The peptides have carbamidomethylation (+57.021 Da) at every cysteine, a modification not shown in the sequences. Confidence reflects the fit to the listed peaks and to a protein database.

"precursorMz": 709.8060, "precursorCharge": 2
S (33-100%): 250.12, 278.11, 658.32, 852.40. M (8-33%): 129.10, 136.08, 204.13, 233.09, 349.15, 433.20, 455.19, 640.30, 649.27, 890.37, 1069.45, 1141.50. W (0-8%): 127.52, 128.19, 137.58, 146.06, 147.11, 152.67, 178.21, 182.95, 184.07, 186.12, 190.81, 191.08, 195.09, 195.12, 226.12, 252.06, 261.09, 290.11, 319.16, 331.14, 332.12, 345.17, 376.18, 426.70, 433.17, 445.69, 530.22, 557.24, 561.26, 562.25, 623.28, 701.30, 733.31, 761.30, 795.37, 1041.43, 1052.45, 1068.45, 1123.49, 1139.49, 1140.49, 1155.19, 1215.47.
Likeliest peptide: NYAW[+31.9898]GHPQGGDGK
Match probability: 90%
Modifications: dioxidation on W4; Monoisotopic mass: 1417.6011 Da; Precursor error: -2.6 ppm; Bond coverage: 11 of 12; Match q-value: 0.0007; Order not fixed by the main ion series: N1-Y2
Ion assignments: y1 +K at 147.11, y2 +G at 204.13, y3 +D at 319.16, y4 +G at 376.18, y5 +G at 433.20, y6 +Q at 561.26, y7 +P at 658.32, y8 +H at 795.37, y9 +G at 852.40, y9^2 at 426.70, y11 +AW[+31.9898] at 1141.50, b2 +NY at 278.11, b3 +A at 349.15, b6 +W[+31.9898]GH at 761.30, b11 at 1215.47, y1-18 at 129.10, y2-18 at 186.12, y7-18 at 640.30, y10-18 at 1052.45, y11-18 at 1123.49, y11-18^2 at 562.25, b2-17 at 261.09, b3-18 at 331.14, b3-17 at 332.12, a2 at 250.12, a6 at 733.31, internal GH at 195.09, internal PQ at 226.12, internal AW[+31.9898] at 290.11, internal PQGGD at 455.19, immonium Y at 136.08

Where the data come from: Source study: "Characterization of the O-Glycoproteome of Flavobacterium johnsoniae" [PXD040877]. Taxon: Flavobacterium johnsoniae UW101. Peptides were generated by digestion with trypsin. Measurements were performed with Orbitrap Fusion Lumos as the instrument.